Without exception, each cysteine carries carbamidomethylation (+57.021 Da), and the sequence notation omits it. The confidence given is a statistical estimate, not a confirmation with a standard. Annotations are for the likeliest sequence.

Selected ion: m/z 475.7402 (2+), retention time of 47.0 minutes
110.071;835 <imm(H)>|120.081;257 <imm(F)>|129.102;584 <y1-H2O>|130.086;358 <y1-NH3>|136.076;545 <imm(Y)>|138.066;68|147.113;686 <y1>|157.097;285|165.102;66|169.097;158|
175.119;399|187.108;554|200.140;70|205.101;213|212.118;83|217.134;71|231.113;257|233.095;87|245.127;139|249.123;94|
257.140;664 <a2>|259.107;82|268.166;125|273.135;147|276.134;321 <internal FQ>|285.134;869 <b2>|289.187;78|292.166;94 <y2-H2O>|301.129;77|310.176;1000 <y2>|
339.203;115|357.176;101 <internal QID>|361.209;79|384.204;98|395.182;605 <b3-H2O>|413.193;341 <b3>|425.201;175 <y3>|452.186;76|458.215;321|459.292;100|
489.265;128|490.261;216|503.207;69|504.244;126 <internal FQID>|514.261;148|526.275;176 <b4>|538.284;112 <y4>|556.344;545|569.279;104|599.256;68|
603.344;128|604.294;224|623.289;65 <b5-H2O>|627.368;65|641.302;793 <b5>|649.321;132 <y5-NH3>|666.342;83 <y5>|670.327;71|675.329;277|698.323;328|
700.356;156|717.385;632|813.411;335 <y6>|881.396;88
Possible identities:
  HFQIDYK (high)
Mods: none; Theoretical neutral mass: 949.4658 Da; Matched intensity: 57%; Observed mass: 949.466 Da

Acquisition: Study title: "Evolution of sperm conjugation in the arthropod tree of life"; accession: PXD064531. Sample details: organism: Cuerna striata; material: spermatostyles (pooled from several males); extract: SDS-PAGE gel slice, in-gel tryptic digest; fraction: gel slice 4. Cleavage enzyme: trypsin. Note that the instrument was Orbitrap Fusion Lumos.